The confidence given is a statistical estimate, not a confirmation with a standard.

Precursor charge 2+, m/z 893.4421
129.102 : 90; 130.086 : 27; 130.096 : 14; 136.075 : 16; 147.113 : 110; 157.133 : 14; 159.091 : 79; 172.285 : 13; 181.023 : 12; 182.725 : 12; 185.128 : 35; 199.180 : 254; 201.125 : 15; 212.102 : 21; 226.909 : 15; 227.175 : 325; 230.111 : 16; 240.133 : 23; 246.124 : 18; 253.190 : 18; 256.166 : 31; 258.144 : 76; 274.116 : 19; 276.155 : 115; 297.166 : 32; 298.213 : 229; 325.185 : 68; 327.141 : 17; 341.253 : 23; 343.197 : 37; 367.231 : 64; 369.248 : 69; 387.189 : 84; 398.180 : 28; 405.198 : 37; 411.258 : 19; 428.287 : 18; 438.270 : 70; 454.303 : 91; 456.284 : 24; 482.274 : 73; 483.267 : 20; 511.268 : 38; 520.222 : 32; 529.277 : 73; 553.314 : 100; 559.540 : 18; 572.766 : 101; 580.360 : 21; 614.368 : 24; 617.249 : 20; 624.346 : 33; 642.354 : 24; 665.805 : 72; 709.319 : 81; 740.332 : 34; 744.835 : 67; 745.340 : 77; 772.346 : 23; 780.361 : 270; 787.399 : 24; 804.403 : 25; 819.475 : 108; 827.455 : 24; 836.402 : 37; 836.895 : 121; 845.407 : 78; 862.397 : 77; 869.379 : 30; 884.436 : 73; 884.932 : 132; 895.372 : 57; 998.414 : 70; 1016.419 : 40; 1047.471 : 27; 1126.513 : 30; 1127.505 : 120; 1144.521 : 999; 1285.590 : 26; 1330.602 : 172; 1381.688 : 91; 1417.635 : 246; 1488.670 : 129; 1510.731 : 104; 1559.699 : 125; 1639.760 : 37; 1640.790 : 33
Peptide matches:
1) ILAASWPQNREDEEK (prob. 0.99)
Molecular formula: C77H120N22O27 | Calculated monoisotopic mass: 1784.8693 Da | Cleavages seen: 11 of 14 | Protein: DNA repair protein complementing XP-C cells (XPC, Q01831) | Species: Homo sapiens
Ions assigned:
y1-H2O 129.102
y1-NH3 130.086
y1 147.113
internal LA-CO 157.133
imm(W) 159.091
internal LA 185.128
a2 199.180
internal AAS-H2O 212.102
b2 227.175
internal AAS 230.111
internal SW-CO 246.124
internal LAA 256.166
y2-H2O 258.144
internal SW 274.116
y2 276.155
b3 298.213
a4 341.253
internal LAAS 343.197
b4 369.248
y3-H2O 387.189
y3 405.198
a5 428.287
b5-H2O 438.270
b5 456.284
y4 520.222
y9²⁺ 572.766
a6 614.368
b6-H2O 624.346
b6 642.354
y10²⁺ 665.805
y11²⁺ 709.319
internal PQNRED 740.332
y12²⁺ 744.835
y12²⁺ iso1 745.340
y13²⁺ 780.361
y14²⁺ 836.895
prec-H2O²⁺ 884.436
prec-NH3²⁺ 884.932
y8 1047.471
y9-H2O 1126.513
y9-NH3 1127.505
y9 1144.521
y10 1330.602
b12 1381.688
y11 1417.635
y12 1488.670
b13 1510.731
y13 1559.699
b14 1639.760

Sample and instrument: Organism of origin: Homo sapiens. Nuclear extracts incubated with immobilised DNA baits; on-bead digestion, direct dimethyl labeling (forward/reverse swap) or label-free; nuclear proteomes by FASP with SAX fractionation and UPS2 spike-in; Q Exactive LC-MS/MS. Experimental condition: method: label-free. Protease used: trypsin. Tandem mass spectra were obtained by HCD.